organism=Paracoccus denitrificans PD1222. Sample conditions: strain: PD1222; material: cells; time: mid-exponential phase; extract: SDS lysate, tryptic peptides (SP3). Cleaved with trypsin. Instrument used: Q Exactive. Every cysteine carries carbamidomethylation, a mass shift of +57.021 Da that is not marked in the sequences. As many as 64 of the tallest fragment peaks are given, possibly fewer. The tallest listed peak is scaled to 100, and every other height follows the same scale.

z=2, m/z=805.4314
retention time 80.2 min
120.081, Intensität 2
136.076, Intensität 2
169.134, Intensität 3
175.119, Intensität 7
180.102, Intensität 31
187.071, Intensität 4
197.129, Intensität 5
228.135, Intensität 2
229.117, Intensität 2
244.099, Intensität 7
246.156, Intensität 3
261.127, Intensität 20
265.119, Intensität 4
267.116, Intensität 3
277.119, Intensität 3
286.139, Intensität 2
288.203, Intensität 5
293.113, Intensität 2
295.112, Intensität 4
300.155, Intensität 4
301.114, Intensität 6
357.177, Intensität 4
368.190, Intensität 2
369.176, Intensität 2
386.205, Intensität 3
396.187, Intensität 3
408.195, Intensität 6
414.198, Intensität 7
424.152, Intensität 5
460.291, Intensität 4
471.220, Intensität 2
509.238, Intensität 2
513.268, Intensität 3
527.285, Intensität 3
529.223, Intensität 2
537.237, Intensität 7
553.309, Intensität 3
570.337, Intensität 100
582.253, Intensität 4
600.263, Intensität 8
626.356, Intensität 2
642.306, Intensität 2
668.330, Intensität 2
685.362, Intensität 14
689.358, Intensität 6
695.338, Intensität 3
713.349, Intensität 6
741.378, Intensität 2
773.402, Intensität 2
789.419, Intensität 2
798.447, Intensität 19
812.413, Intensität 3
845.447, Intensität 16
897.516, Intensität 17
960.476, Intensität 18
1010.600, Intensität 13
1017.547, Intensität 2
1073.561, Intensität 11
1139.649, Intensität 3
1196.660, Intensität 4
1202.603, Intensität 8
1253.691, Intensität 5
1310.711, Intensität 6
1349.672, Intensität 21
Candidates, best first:
#1 ADLGGGELVLDPGQIR (prob. 0.99)
Modifications: none
Monoisotopic mass: 1608.8471 Da
Precursor mass error: +0.7 ppm
Explained intensity: 55%
Bond coverage: 12 of 15
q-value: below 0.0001
Organism: Paracoccus denitrificans
Residues whose order the peaks leave open: A1-D2, P12-Q14
Explained peaks: {"y1": 175.119, "b2": 187.071, "internal LGG": 228.135, "internal DL": 229.117, "internal DLG": 286.139, "y2": 288.203, "b3": 300.155, "internal GGGE": 301.114, "b4": 357.177, "a5": 386.205, "b5-H2O": 396.187, "b5": 414.198, "b6": 471.220, "y5-NH3": 553.309, "y5": 570.337, "b7-H2O": 582.253, "b7": 600.263, "y6": 685.362, "b8-H2O": 695.338, "b8": 713.349, "y7": 798.447, "b9": 812.413, "y8": 897.516, "y9": 1010.600, "y10": 1139.649, "y11": 1196.660, "y12": 1253.691, "y13": 1310.711}